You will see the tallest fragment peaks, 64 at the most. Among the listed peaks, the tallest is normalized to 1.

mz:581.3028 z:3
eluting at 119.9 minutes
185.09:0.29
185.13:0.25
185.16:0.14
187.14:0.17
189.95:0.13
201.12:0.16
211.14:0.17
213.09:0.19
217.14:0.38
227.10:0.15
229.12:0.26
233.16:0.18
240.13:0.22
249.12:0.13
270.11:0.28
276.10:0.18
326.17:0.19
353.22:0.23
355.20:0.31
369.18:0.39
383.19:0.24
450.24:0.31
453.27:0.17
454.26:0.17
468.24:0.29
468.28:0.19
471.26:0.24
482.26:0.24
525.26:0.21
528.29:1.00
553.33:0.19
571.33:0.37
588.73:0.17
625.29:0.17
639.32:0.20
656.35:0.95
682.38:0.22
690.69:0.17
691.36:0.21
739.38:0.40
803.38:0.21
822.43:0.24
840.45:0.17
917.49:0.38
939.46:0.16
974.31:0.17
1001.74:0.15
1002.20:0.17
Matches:
#1 SPEGVLVGTVM[Oxidation]QGGPAAR	0.90
Monoisotopic mass: 1740.8829 Da
Error: +2.1 ppm
Backbone bonds with an ion: 7 of 17
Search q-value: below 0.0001
Observed mass: 1740.887 Da
Stretches of unproven order: S1-P2, E3-V7, G8-T9, G14-R18
What each peak is: 471.26 is y5; 528.29 is y6; 656.35 is y7; 803.38 is y8; 185.09 is b2; 682.38 is b7; 840.45 is b9; 639.32 is y7-NH3; 739.38 is y8-CH4SO; 822.43 is b9-H2O; 240.13 is int(PAA); 383.19 is int(PEGV)

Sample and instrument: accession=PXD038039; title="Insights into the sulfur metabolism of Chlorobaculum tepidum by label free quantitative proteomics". Source organism: Chlorobaculum tepidum TLS. Sample details: material: whole cell lysate; time: 40 hours post incubation. Peptides were produced with trypsin as the protease. Fragmentation was done with HCD.